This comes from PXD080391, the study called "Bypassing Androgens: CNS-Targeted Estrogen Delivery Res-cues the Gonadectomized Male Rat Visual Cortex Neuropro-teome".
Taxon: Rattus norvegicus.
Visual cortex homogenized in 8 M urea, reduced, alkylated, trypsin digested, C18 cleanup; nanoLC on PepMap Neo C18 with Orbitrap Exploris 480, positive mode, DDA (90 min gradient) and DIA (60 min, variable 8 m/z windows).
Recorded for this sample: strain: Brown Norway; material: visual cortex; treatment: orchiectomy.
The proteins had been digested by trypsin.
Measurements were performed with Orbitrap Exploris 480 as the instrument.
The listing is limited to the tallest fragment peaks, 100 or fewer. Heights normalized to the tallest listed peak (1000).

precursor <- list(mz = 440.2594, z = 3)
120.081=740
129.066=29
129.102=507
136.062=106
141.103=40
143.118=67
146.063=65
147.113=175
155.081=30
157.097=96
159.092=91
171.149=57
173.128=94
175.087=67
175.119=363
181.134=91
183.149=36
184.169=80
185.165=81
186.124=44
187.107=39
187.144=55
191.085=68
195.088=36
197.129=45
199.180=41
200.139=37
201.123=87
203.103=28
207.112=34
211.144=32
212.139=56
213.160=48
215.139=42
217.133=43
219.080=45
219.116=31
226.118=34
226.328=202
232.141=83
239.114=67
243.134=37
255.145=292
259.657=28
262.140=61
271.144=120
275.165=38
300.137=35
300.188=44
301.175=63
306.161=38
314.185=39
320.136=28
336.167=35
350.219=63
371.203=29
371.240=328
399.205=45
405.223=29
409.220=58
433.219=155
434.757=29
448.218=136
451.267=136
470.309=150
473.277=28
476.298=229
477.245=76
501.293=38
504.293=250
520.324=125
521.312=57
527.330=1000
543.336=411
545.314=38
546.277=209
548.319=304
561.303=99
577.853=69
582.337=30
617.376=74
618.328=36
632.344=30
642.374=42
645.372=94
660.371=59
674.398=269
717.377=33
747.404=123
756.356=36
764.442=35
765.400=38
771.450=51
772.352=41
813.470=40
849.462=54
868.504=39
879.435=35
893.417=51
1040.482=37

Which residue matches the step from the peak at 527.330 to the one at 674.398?
The step is 147.068; phenylalanine (F) has residue mass 147.068 and matches it.

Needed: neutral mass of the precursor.
Neutral mass: 1317.756 Da; formula: (m/z − 1.00728) × 3.

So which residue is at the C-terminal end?
That is arginine (R).

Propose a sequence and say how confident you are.
1) VLHTPPFGVVPR	99%

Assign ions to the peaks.
120.081 is imm F; 129.102 is int(GV-CO); 157.097 is int(GV); 175.119 is y1; 185.165 is a2; 186.124 is y3^2; 197.129 is int(VP); 213.160 is b2; 217.133 is b4-H2O^2; 239.114 is int(HT); 255.145 is y2-NH3; 314.185 is b6-H2O^2; 336.167 is int(HTP); 350.219 is b3; 371.240 is y3; 399.205 is int(PPFG); 433.219 is int(HTPP); 434.757 is y8^2; 451.267 is b4; 470.309 is y4; 520.324 is a5; 527.330 is y5; 548.319 is b5; 617.376 is a6; 645.372 is b6; 674.398 is y6; 771.450 is y7; 849.462 is b8; 868.504 is y8

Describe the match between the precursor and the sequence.
We calculate m/z 440.2592, so the error is +0.5 ppm.